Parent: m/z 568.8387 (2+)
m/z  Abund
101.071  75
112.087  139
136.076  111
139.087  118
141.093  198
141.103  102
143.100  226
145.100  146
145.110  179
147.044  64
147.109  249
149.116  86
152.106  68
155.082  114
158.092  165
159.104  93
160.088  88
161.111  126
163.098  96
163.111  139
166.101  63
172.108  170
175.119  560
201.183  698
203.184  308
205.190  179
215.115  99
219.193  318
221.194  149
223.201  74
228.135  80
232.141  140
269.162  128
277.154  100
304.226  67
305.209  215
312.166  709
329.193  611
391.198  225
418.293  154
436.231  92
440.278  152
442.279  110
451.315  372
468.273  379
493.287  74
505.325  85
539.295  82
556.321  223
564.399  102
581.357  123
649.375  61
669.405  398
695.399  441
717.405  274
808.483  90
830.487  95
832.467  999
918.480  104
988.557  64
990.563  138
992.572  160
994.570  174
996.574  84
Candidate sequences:
1. (itraq8)-YLNIPGR [99%]
Mods: an iTRAQ 8-plex tag on the N-terminus
Elemental formula: C45[13C]7H85N14[15N]O13
Precursor error: -2.5 ppm
Bond coverage: 6 of 6
Species: Microcystis aeruginosa
Residues the ladder does not order: none
Fragment matches:
312.166	y3-NH3
329.193	y3
175.119	y1
695.399	b3
669.405	y6
468.273	b1
556.321	y5
158.092	y1-NH3
440.278	a1
232.141	y2
112.087	immonium R-NH3
581.357	b2
136.076	immonium Y
442.279	y4
215.115	y2-NH3
808.483	b4
539.295	y5-NH3

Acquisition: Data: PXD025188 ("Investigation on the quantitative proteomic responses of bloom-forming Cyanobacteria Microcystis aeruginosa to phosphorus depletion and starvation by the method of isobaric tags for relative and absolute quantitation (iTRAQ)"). Sampled organism(s): Microcystis aeruginosa. Sample conditions: strain: FACHB-905; material: cells; medium: BG-11 with varied phosphorus; time: 7 days; mixed conditions: phosphorus 5.4 mg/L (2 replicates), 0.054 mg/L (3 replicates), 0 mg/L (3 replicates); fraction: SCX fraction 6. Proteins were proteolysed with trypsin. Spectra were recorded on Q Exactive HF using HCD fragmentation.